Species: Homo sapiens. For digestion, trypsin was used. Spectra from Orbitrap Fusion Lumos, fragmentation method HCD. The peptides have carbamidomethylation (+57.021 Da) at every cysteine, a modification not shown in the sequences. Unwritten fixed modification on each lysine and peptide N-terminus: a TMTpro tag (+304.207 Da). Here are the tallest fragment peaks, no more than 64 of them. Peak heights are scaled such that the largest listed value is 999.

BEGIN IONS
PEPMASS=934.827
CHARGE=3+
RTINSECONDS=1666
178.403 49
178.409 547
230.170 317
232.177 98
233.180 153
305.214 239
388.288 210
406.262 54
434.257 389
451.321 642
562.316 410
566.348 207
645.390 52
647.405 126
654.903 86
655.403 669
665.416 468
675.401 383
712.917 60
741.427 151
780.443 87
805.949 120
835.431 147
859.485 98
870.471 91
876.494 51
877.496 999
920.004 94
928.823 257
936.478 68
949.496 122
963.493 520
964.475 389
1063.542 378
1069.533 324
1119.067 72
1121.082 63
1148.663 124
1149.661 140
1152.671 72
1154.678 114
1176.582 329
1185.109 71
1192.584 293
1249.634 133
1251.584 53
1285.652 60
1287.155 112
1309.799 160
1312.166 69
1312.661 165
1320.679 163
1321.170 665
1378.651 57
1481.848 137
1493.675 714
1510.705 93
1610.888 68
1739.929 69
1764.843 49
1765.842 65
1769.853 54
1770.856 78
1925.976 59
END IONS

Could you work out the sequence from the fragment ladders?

With m/z 934.827 and charge 3+, the precursor has a neutral mass of 2801.459 Da.

y series from the C-terminal end, starting value H2O + H+ (19.018):
y1 451.321: +432.303 = K(+304.21)
y2 566.348: +115.027 = D
y3 665.416: +99.068 = V
y4 780.443: +115.027 = D
y5 877.496: +97.053 = P
y6 1309.799: +432.303 = K(+304.21)
y8 1481.848: +172.049 = possibly D + G
y9 1610.888: +129.040 = E
y10 1739.929: +129.041 = E
Remaining mass between the last y ion and MH+: 1062.54 = residues left unassigned

b ladder (N-terminus first), start = proton (1.007):
b1 434.257: +433.250 = E with the terminal +304.21
b2 562.316: +128.059 = Q
b3 675.401: +113.085 = L/I
b4 835.431: +160.030 = C(+57.02)
b5 964.475: +129.044 = E
b6 1063.542: +99.067 = V
b7 1192.584: +129.042 = E
b? 1378.651: +186.067 = possibly W, or A + D, or E + G
b? 1493.675: +115.024 = D
b? 1925.976: +432.301 = K(+304.21)

Between the cleavages of b 1378.651 and y 1481.848, by the precursor mass: 57.03 = G

The spectrum matches EQICEVEEGDKPDVDK, whose calculated mass is 2801.457 Da. The masses do not tell L from I, so that choice is not read from the ladders.

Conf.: 99%
Fragment ions:
- 305.214: intact tag
- 406.262: a(1)
- 434.257: b(1)
- 451.321: y(1)
- 562.316: b(2)
- 566.348: y(2)
- 645.390: internal DKP
- 647.405: a(3)
- 655.403: y(6)^2+
- 665.416: y(3)
- 675.401: b(3)
- 712.917: y(7)^2+
- 741.427: y(8)^2+
- 780.443: y(4)
- 805.949: y(9)^2+
- 835.431: b(4)
- 859.485: y(5)-18
- 870.471: y(10)^2+
- 877.496: y(5)
- 920.004: y(11)^2+
- 928.823: prec-18^3+
- 936.478: a(5)
- 963.493: b(11)^2+
- 964.475: b(5)
- 1063.542: b(6)
- 1069.533: b(13)^2+
- 1119.067: b(14)^2+
- 1121.082: y(14)^2+
- 1176.582: b(15)^2+
- 1185.109: y(15)^2+
- 1192.584: b(7)
- 1309.799: y(6)
- 1378.651: b(9)
- 1481.848: y(8)
- 1493.675: b(10)
- 1610.888: y(9)
- 1739.929: y(10)
- 1925.976: b(11)